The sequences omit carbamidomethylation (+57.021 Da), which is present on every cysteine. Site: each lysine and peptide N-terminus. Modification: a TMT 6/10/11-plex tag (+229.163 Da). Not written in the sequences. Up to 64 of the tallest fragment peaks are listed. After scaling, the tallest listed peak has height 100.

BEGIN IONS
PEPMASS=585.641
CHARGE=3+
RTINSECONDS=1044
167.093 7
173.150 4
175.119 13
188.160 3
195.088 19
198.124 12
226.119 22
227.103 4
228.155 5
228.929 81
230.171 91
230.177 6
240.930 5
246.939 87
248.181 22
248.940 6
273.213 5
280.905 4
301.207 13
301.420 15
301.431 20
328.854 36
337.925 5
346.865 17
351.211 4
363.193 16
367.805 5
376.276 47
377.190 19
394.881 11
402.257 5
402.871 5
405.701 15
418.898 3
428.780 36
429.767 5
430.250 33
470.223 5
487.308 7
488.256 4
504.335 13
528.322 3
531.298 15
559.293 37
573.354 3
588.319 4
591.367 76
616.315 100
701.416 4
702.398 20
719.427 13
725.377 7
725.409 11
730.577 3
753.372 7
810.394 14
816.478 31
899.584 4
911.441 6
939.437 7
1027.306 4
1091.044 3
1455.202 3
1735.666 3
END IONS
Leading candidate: AEEGHGEPQSQK
P(correct): 0.99
Elemental formula: C68[13C]8H121N19[15N]2O26 | Share of listed intensity explained: 59% | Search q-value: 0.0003 | Source protein: Major intrinsically disordered Notch2-binding receptor 1 (Minar1, Q8K3V7) | Protein positions: 281-292 | Stretches of unproven order: none
Fragment assignments: 167.093 internal GH-CO; 195.088 internal GH; 198.124 internal PQ-CO; 226.119 internal PQ; 227.103 internal EP; 230.171 tag ion; 273.213 a1; 301.207 b1; 351.211 y4-H2O²⁺; 376.276 y1; 377.190 b5²⁺; 402.257 a2; 405.701 b6²⁺; 430.250 b2; 470.223 b7²⁺; 487.308 y2-NH3; 504.335 y2; 531.298 a3; 559.293 b3; 573.354 y3-H2O; 588.319 a4; 591.367 y3; 616.315 b4; 701.416 y4-H2O; 702.398 y4-NH3; 719.427 y4; 725.377 a5; 753.372 b5; 810.394 b6; 816.478 y5; 911.441 a7; 939.437 b7

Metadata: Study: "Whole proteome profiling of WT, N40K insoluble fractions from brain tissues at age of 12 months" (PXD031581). Source species: Mus musculus. Insoluble proteome of hippocampus from 12-month-old wild-type and N40K transgenic mice (splicing-related Alzheimer's disease model) was profiled to find protein changes in insoluble fractions. Samples were TMT-multiplexed and fractionated by basic pH reverse-phase chromatography before LC-MS/MS. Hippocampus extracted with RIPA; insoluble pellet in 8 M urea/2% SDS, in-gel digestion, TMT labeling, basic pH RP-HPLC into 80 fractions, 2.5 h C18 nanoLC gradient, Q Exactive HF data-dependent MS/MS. Protease used: trypsin. MS/MS on Q Exactive HF, fragmentation by HCD.